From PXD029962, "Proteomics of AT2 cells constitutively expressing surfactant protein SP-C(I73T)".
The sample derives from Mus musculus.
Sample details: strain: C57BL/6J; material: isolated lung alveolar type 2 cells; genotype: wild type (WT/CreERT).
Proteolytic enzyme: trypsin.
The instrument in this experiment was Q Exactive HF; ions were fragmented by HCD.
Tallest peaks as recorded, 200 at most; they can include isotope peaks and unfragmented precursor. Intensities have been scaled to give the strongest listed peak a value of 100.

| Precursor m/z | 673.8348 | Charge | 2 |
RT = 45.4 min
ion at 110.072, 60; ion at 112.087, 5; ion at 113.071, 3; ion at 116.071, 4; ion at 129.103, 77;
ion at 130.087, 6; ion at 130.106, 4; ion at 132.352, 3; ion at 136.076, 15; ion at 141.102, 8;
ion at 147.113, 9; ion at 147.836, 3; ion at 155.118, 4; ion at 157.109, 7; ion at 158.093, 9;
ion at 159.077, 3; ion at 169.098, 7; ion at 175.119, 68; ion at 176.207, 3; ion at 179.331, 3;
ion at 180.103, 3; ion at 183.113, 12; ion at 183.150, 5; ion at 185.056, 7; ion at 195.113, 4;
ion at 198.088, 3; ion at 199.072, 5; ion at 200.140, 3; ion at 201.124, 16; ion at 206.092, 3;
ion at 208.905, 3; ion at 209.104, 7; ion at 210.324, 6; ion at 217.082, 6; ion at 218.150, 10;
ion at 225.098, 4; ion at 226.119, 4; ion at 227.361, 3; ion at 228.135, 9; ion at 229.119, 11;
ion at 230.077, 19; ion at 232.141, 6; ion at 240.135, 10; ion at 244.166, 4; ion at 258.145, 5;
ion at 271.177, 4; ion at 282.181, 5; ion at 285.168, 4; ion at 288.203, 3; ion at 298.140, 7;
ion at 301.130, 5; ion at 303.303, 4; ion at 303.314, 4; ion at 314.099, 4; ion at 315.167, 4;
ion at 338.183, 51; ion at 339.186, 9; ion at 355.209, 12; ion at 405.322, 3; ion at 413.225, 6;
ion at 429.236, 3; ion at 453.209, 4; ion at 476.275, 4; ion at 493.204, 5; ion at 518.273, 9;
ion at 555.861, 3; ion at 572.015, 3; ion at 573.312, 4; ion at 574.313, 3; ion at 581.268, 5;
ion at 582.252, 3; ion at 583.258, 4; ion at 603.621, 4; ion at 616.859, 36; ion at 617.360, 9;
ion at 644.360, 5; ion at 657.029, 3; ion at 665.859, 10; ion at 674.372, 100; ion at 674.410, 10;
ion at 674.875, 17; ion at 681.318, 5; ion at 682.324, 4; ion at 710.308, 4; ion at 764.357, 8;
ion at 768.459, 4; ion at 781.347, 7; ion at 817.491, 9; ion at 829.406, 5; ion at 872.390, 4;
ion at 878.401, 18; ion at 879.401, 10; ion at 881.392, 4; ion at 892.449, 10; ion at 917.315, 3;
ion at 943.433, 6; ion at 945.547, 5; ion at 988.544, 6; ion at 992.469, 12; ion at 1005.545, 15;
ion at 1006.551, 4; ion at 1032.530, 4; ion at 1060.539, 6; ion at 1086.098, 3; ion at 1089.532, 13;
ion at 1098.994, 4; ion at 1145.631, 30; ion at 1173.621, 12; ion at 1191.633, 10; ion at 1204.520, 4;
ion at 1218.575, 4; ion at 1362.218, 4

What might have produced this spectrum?
* KEGGGSLAEYHAK, probability 0.90

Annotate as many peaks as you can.
ion	m/z
imm H	110.07
y1-H2O	129.10
y1-NH3	130.09
y1-H2O M+1	130.11
imm Y	136.08
y1	147.11
y2-H2O	200.14
y2-NH3	201.12
y2	218.15
b2-H2O	240.14
b2	258.15
b3-NH3	298.14
b3	315.17
y3-NH3	338.18
y3-NH3 M+1	339.19
y3	355.21
y4	518.27
b9	829.41
b10	992.47
y11	1089.53
y12	1218.58

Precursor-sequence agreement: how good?
The expected m/z is 673.8386, making the error -5.6 ppm.

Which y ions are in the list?
y1, y2, y3, y4, y11 and y12.